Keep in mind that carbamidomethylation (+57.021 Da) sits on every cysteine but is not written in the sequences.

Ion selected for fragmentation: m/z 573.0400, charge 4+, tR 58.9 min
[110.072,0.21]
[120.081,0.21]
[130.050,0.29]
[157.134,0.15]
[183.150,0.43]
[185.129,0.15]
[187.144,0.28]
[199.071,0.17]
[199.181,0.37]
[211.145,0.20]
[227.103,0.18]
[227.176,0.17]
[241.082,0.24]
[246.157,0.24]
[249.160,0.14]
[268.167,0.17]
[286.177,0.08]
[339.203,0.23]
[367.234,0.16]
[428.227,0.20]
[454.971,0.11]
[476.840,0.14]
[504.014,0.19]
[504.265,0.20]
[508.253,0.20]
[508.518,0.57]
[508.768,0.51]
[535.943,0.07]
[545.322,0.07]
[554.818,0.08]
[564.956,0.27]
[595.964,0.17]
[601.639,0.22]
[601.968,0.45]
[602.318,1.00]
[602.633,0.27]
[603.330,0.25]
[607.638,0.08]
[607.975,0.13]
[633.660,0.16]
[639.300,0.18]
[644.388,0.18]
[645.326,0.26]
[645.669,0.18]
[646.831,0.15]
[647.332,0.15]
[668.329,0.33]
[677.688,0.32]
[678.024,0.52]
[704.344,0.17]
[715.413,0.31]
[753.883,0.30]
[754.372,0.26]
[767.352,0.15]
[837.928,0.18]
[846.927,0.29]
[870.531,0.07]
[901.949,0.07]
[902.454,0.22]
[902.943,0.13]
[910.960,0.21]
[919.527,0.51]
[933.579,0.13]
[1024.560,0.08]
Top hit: [Acetyl]-SEPLQSVVDHMATHLGVSPSR
Reliability: 99%
Could also be: none
Modified residues: acetylation on the N-terminus | Elemental formula: C97H157N29O33S | Matched intensity: 51% | Protein's organism: Homo sapiens | Neutral mass: 2288.131 Da
Labelled peaks: imm H (110.072), b1 (130.050), b2-H2O (241.082), int SVV-H2O (268.167), int SVV (286.177), int PLQ (339.203), y4-H2O (428.227), y10-NH3++ (504.265), y19++++ (508.518), y19++++ iso1 (508.768), y15+++ (535.943), y16+++ (564.956), y6 (602.318), y17+++ (607.638), y17+++ iso1 (607.975), y18+++ (645.326), y12++ (646.831), y12++ iso1 (647.332), y19+++ (677.688), y19+++ iso1 (678.024), y13++ (704.344), y7 (715.413), y14++ (753.883), y16-H2O++ (837.928), y16++ (846.927), y17-H2O++ (901.949), y17-NH3++ (902.454), y17++ (910.960), y10 (1024.560)

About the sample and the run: Biological source: Homo sapiens. Spectra were acquired by HCD fragmentation.